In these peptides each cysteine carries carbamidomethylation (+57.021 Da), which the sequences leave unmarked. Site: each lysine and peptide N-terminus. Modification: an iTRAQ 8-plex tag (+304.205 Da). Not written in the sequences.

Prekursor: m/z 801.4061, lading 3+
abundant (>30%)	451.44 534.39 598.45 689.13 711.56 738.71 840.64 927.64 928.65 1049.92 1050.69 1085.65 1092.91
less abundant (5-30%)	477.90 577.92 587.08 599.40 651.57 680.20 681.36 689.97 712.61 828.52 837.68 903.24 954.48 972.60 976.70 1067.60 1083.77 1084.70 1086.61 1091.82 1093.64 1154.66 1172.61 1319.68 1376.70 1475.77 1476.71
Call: NDFM(ox)GSLSFGVSELM(ox)K (confidence 99%)
Mods: oxidation on M4 and oxidation on M15
Formula: C91[13C]14H168N24[15N]2O33S2
Theoretical neutral mass: 2401.2119 Da
Precursor mass error: -6.4 ppm
Share of listed intensity explained: 77%
From protein: Protein kinase C alpha type (Prkca, P05696)
Position in protein: 253-268
Order taken from the database: N1-D2, F3-M4, G5-S6
Assigned peaks: 451.44: y_1 | 598.45: y_2 | 711.56: y_3 | 840.64: y_4 | 927.64: y_5 | 1083.77: y_7 | 534.39: b_2 | 828.52: b_4 | 972.60: b_6 | 1085.65: b_7 | 1172.61: b_8 | 587.08: b_8(2+) | 1319.68: b_9 | 1376.70: b_10 | 689.13: b_10(2+) | 1475.77: b_11 | 738.71: b_11(2+) | 903.24: b_14(2+) | 976.70: b_15(2+) | 954.48: b_6-H2O | 1067.60: b_7-H2O | 1154.66: b_8-H2O | 577.92: b_8-H2O(2+) | 651.57: b_9-H2O(2+) | 680.20: b_10-H2O(2+) | 837.68: b_13-H2O(2+) | 599.40: y_2 M+1 | 712.61: y_3 M+1 | 928.65: y_5 M+1 | 1084.70: y_7 M+1 | 1086.61: b_7 M+1 | 1476.71: b_11 M+1

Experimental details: Organism: Rattus rattus. Sample conditions: material: INS-1E insulinoma cells; strain: INS-1E. Enzyme: trypsin. The mass spectrometer used was LTQ Orbitrap Velos, with CID as the fragmentation method. MS2 resolution: low (0.5 m/z tolerance).